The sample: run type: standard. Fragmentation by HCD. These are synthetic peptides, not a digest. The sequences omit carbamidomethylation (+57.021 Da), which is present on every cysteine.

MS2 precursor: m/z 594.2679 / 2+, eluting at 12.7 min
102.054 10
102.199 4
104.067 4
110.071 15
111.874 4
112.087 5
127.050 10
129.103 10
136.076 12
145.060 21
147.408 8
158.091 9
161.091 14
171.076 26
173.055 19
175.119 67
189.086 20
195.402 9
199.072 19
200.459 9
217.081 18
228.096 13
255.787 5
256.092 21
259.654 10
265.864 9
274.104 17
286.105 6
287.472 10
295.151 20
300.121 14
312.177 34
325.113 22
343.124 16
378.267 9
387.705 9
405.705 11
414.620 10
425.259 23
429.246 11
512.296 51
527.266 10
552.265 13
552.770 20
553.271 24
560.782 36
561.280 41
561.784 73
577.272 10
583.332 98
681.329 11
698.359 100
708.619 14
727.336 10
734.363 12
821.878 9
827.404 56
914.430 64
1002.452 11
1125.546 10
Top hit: GDTSEDASIHR, 0.99
Elemental formula: C46H74N16O21 | Monoisotopic mass: 1186.5214 Da | Backbone bonds with an ion: 9 of 10 | Measured neutral mass: 1186.521 Da
Identified fragments:
ion	m/z
imm. E	102.054
imm. H	110.071
imm. R-NH3	112.087
a2	145.060
y1-NH3	158.091
int(TS-CO)	161.091
int(TS-H2O)	171.076
b2	173.055
y1	175.119
int(TS)	189.086
int(DT-H2O)	199.072
int(DT)	217.081
b3-H2O	256.092
b3	274.104
y2-NH3	295.151
y2	312.177
b4-H2O	343.124
y3	425.259
y4	512.296
y5	583.332
y6-NH3	681.329
y6	698.359
y7	827.404
y8	914.430